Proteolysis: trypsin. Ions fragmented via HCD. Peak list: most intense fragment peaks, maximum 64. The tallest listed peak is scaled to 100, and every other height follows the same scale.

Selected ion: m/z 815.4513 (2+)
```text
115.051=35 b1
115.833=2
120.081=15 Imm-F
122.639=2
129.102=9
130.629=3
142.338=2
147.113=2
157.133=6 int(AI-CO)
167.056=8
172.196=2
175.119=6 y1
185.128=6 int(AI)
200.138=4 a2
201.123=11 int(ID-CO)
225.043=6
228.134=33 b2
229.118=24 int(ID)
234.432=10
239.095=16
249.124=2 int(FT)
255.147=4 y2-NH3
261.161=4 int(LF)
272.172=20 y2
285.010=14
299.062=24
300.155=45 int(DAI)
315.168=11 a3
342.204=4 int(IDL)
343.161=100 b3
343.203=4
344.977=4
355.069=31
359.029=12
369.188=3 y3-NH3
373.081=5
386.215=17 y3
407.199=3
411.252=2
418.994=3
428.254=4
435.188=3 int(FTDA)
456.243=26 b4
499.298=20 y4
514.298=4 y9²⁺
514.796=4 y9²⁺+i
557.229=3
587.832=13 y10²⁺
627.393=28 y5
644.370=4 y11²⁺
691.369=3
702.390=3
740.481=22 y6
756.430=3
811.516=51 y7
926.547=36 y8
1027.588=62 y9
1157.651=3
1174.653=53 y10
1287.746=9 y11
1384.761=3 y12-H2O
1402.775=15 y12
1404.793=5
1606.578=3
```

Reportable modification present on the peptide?
Yes, list carbamylation on the N-terminus.

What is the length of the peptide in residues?
14 residues in total.

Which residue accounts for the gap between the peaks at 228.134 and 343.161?
Observed 115.027, residue mass 115.027, matched to aspartate (D).

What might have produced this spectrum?
(+43.01)-AIDLFTDAIKLNPR
Match probability: 0.99

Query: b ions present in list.
b1, b2, b3 and b4.

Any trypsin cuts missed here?
Missed sites: 1, after K10.